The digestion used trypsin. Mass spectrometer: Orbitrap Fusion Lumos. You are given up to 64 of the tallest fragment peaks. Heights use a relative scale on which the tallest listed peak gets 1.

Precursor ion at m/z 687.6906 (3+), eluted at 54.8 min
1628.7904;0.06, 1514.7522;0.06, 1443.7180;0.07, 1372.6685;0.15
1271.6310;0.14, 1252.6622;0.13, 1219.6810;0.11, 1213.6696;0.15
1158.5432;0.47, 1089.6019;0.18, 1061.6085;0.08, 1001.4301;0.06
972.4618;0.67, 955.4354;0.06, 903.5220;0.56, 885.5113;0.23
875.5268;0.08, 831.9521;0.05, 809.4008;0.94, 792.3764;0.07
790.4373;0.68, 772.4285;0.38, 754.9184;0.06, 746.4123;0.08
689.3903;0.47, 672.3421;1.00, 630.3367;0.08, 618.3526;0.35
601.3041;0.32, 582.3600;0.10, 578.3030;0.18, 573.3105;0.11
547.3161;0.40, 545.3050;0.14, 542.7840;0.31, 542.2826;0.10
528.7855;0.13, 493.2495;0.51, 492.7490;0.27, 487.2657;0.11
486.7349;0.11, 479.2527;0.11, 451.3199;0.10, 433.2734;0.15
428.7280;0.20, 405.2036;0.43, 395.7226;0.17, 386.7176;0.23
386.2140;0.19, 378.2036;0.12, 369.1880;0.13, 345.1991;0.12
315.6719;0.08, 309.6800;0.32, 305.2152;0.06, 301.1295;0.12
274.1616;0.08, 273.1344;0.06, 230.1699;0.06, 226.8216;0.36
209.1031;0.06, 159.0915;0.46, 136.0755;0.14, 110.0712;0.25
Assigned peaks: 386.2140 -> y3+, 487.2657 -> y4+, 601.3041 -> y5+, 672.3421 -> y6+, 809.4008 -> y7+, 405.2036 -> y7++, 972.4618 -> y8+, 486.7349 -> y8++, 1158.5432 -> y9+, 1271.6310 -> y10+, 1372.6685 -> y11+, 1443.7180 -> y12+, 1514.7522 -> y13+, 1628.7904 -> y14+, 433.2734 -> b1+, 547.3161 -> b2+, 618.3526 -> b3+, 689.3903 -> b4+, 790.4373 -> b5+, 903.5220 -> b6+, 1089.6019 -> b7+, 1252.6622 -> b8+, 369.1880 -> y3-NH3+, 792.3764 -> y7-NH3+, 955.4354 -> y8-NH3+, 772.4285 -> b5-H2O+, 885.5113 -> b6-H2O+, 875.5268 -> a6+, 1061.6085 -> a7+, 209.1031 -> int(HA), 273.1344 -> int(YH-CO), 301.1295 -> int(YH), 110.0712 -> Imm-H, 136.0755 -> Imm-Y, 159.0915 -> Imm-W, 305.2152 -> tag ion
Best hit: (tmtpro)-QNAATLWYHANTPNR 0.99
Mods: a TMTpro tag on the N-terminus; Theoretical neutral mass: 2060.0513 Da; Share of listed intensity explained: 69%; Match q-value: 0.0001; Order not fixed by the main ion series: P13-R15